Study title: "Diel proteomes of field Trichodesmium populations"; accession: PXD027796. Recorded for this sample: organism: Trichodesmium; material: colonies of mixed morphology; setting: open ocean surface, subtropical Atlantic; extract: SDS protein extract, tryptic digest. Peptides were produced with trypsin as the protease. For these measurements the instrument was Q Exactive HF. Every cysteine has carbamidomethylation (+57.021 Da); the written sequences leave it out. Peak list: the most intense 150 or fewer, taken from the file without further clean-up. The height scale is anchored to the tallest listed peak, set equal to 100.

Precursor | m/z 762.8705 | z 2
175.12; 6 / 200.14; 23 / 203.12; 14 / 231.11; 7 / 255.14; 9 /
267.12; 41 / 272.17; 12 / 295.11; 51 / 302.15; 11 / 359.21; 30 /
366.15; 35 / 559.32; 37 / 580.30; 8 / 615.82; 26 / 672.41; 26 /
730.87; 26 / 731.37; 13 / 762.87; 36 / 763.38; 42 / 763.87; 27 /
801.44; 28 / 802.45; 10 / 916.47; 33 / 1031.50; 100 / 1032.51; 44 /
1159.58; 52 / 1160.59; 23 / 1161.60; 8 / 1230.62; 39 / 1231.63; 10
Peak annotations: [(1031.50, "y9"), (1159.58, "y10"), (295.11, "b2"), (763.38, "p(2+) isotope"), (267.12, "a2"), (1230.62, "y11"), (559.32, "y5"), (762.87, "p(2+)"), (366.15, "b3"), (916.47, "y8"), (359.21, "y3"), (801.44, "y7"), (763.87, "p(2+) 2nd isotope"), (615.82, "y11(2+)"), (730.87, "p-CH4SO(2+)"), (672.41, "y6"), (1160.59, "y10 isotope"), (200.14, "int AK"), (731.37, "p-CH4SO(2+) isotope"), (272.17, "y2"), (302.15, "b3-CH4SO"), (802.45, "y7 isotope"), (1231.63, "y11 isotope"), (255.14, "y2-NH3"), (1161.60, "y10 2nd isotope"), (580.30, "y10(2+)"), (231.11, "b2-CH4SO"), (175.12, "y1")]
Proposed peptide: M[Oxidation]FAKDN[Deamidated]EITVSPR
Conf.: confident, 99%
PTMs: oxidation on M1 and deamidation on N6
Theoretical neutral mass: 1523.7290 Da
Bond coverage: 10 of 12
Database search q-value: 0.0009
Order not fixed by the main ion series: M1-F2, T9-V10